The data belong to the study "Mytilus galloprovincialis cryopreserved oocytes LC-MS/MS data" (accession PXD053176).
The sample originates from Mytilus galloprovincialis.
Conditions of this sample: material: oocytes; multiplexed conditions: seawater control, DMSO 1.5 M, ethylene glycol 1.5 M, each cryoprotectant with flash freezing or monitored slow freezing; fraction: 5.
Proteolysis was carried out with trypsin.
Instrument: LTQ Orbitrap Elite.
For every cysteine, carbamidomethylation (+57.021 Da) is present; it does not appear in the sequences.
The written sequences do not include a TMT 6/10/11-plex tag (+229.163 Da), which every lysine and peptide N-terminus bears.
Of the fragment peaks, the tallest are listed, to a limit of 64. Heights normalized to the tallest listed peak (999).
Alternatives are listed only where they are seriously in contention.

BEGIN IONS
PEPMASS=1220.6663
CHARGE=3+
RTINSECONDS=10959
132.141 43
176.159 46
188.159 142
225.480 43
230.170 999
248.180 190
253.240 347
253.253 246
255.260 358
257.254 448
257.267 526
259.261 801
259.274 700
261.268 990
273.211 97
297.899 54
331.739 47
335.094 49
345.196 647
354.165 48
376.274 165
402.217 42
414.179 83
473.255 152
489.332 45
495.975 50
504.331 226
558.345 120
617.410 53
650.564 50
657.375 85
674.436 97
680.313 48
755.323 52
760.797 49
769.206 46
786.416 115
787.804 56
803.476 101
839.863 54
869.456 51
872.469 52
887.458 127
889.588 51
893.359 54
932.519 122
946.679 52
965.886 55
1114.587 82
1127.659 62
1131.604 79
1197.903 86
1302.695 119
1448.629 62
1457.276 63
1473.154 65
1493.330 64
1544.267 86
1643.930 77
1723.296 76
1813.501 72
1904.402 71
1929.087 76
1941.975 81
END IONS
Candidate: N[Deamidated]GAIAETINKPMGQVFNLQEIEEGLQK (0.99)
PTMs: deamidation on N1; Monoisotopic mass: 3658.9849 Da; Matched intensity: 32%; Bonds covered: 14 of 26; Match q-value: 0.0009; Precursor neutral mass: 3658.977 Da
Marked peaks: 376.274 y1 | 504.331 y2 | 617.410 y3 | 674.436 y4 | 803.476 y5 | 932.519 y6 | 1302.695 y9 | 345.196 b1 | 402.217 b2 | 473.255 b3 | 657.375 b5 | 786.416 b6 | 887.458 b7 | 1114.587 b9 | 869.456 b7-H2O | 414.179 int PMGQ | 230.170 whole tag